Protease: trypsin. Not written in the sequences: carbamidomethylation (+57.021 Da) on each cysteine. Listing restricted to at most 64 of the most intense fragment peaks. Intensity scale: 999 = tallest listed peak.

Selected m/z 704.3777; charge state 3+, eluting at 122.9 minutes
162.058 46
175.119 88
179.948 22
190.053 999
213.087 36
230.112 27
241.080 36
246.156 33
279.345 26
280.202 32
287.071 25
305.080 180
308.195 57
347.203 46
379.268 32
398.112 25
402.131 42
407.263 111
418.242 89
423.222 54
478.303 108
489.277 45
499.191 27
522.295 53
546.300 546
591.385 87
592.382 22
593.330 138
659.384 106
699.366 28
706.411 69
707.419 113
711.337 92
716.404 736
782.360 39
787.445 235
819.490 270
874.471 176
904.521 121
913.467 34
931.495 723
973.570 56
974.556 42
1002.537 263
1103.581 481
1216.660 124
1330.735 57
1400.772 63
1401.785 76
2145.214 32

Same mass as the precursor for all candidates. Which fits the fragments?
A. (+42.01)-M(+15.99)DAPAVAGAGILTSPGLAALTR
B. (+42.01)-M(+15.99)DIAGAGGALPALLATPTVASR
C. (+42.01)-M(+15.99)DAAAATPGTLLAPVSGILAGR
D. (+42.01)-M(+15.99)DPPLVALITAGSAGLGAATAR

D ((+42.01)-M(+15.99)DPPLVALITAGSAGLGAATAR). Tally of matched b and y ions: 3 for A, 3 for B, 3 for C and 20 for D.

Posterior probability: 99%
Interpreted peaks: 175.119 = y1+ +R; 246.156 = y2+ +A; 347.203 = y3+ +T; 418.242 = y4+ +A; 489.277 = y5+ +A; 546.300 = y6+ +G; 659.384 = y7+ +L; 716.404 = y8+ +G; 787.445 = y9+ +A; 874.471 = y10+ +S; 931.495 = y11+ +G; 1002.537 = y12+ +A; 1103.581 = y13+ +T; 1216.660 = y14+ +I; 1400.772 = y16+ +AL; 190.053 = b1+ +(+42.01)-M(+15.99); 305.080 = b2+ +D; 402.131 = b3+ +P; 499.191 = b4+ +P; 711.337 = b6+ +LV; 241.080 = b2-CH4SO+; 287.071 = b2-H2O+; 162.058 = a1+; 213.087 = internal DP; 230.112 = internal TAG; 308.195 = internal PPL; 407.263 = internal PPLV; 423.222 = internal DPPL; 478.303 = internal PPLVA; 591.385 = internal PPLVAL; 1401.785 = y16+ iso1